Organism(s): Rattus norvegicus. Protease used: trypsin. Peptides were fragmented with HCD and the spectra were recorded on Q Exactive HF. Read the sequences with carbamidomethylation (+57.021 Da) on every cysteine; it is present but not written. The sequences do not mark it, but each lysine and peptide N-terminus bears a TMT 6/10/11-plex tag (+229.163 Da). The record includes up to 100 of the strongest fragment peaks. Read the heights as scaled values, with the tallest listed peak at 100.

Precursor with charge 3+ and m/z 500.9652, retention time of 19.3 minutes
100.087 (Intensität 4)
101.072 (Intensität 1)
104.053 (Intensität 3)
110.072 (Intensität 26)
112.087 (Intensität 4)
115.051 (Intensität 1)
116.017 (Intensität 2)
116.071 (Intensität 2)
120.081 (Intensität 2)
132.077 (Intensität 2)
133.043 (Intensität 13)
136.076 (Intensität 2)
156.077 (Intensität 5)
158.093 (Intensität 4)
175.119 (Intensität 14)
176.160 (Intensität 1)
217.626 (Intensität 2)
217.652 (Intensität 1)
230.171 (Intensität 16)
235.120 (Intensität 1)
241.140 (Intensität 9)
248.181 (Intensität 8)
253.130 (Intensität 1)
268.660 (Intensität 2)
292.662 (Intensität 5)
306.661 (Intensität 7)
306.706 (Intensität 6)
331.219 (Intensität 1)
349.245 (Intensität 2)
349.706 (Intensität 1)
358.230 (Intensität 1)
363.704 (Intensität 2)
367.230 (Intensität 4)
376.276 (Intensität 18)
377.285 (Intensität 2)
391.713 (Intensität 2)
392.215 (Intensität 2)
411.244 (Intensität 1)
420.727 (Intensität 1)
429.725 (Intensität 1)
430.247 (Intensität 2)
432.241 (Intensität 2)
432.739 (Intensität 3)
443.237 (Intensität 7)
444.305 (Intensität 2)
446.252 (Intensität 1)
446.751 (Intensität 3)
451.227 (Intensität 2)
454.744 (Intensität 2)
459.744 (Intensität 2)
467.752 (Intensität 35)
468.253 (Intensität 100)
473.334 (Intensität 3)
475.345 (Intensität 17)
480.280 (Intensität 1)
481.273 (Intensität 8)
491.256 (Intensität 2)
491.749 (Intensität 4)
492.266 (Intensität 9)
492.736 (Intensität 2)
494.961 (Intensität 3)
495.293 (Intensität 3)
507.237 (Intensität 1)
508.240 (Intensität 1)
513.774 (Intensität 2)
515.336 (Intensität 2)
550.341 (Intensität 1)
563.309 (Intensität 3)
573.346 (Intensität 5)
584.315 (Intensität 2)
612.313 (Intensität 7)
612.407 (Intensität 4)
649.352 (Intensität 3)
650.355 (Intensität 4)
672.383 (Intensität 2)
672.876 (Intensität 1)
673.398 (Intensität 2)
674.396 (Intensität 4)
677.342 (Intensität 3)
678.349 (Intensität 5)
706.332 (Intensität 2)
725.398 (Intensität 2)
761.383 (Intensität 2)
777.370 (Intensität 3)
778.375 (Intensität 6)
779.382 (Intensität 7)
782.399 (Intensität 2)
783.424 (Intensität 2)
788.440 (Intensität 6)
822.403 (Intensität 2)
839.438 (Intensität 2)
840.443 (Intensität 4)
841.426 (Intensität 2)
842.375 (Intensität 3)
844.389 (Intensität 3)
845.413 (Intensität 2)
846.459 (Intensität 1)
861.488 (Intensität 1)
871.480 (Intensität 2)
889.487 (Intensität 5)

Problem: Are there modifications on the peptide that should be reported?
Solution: No reportable modification.

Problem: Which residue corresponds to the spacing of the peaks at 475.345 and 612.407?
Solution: The difference is 137.062, which corresponds to histidine (H), residue mass 137.059.

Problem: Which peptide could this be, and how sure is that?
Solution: TLETNTHVK
Confidence: secure, 99%

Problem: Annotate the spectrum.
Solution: 376.276 y1 | 475.345 y2 | 612.407 y3 | 306.706 y3^2+ | 331.219 b1 | 444.305 b2 | 573.346 b3 | 674.396 b4 | 788.440 b5 | 889.487 b6 | 513.774 b7^2+ | 563.309 b8^2+ | 871.480 b6-H2O | 861.488 a6 | 494.961 precursor-H2O^3+ | 495.293 precursor-NH3^3+ | 110.072 Imm-H | 230.171 intact tag

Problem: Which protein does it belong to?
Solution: Tropomodulin 3 (Tmod3, F7F0R0), residues 222 to 230.

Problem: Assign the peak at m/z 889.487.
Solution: The signal at m/z 889.487 corresponds to b6, namely the first 6 residues (TLETNT), charge 1+.

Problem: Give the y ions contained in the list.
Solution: y1, y2 and y3.

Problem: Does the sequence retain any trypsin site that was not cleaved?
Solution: None.